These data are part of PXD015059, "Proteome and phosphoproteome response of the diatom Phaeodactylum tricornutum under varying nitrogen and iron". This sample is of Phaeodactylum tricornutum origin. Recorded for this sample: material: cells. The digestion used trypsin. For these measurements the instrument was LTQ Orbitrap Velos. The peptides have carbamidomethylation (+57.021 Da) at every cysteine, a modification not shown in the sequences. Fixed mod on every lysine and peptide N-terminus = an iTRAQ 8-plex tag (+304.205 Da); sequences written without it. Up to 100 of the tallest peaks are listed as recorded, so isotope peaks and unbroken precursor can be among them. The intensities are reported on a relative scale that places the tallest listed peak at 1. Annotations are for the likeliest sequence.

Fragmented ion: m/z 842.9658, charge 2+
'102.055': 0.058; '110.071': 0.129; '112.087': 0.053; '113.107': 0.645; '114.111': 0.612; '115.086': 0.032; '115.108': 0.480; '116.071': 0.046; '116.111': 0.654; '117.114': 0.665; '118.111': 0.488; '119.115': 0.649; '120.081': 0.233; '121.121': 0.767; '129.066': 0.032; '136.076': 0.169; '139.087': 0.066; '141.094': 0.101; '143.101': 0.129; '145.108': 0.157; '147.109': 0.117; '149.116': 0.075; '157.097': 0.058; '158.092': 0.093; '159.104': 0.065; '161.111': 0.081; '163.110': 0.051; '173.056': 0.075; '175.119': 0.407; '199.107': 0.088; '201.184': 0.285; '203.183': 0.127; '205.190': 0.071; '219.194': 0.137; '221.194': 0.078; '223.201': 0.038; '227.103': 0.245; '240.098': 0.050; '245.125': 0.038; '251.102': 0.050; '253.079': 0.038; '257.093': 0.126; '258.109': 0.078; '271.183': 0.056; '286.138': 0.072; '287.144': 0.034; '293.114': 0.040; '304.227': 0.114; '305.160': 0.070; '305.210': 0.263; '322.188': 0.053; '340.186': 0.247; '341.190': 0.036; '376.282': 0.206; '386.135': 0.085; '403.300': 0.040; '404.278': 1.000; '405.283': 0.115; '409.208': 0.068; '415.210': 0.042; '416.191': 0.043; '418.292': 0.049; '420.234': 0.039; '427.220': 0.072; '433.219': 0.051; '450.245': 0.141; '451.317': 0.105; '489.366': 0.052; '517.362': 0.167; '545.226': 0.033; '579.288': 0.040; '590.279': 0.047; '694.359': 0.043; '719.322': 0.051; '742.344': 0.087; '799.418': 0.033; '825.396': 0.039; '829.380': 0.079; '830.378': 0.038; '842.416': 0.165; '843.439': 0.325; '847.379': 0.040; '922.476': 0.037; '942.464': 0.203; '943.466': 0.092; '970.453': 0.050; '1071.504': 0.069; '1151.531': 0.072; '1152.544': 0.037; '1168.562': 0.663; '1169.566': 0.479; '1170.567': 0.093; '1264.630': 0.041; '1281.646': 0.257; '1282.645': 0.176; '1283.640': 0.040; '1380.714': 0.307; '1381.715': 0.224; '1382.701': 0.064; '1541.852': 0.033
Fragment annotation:
* 175.119 = y1
* 322.188 = y2
* 450.245 = y3
* 579.288 = y4
* 742.344 = y5
* 829.380 = y6
* 942.464 = y7
* 1071.504 = y8
* 1168.562 = y9
* 1281.646 = y10
* 404.278 = b1
* 517.362 = b2
* 158.092 = y1-NH3
* 305.160 = y2-NH3
* 433.219 = y3-NH3
* 1151.531 = y9-NH3
* 1264.630 = y10-NH3
* 376.282 = a1
* 489.366 = a2
* 199.107 = internal-PE-CO
* 227.103 = internal-PE
* 240.098 = internal-EQ-H2O
* 251.102 = internal-SY
* 258.109 = internal-EQ
* 293.114 = internal-YE
* 340.186 = internal-IPE
* 427.220 = internal-PELS
* 590.279 = internal-PELSY
* 719.322 = internal-PELSYE
* 102.055 = E immonium
* 112.087 = R-NH3 immonium
* 136.076 = Y immonium
* 305.210 = intact tag
* 113.107 = reporter ion
* 114.111 = reporter ion
* 115.108 = reporter ion
* 116.111 = reporter ion
* 117.114 = reporter ion
* 118.111 = reporter ion
* 119.115 = reporter ion
* 121.121 = reporter ion
* 341.190 = internal-IPE 13C
* 405.283 = b1 13C
* 830.378 = y6 13C
* 943.466 = y7 13C
* 1152.544 = y9-NH3 13C
* 1169.566 = y9 13C
* 1170.567 = y9 13C2
* 1282.645 = y10 13C
* 1283.640 = y10 13C2
Peptide candidates: {"VIPELSYEQFR": "99%"}
PTMs: only the fixed ones | Molecular formula: C71[13C]7H121N18[15N]O22 | Share of listed intensity explained: 71% | Bond coverage: 10 of 10 | Species: Phaeodactylum tricornutum | Precursor neutral mass: 1683.917 Da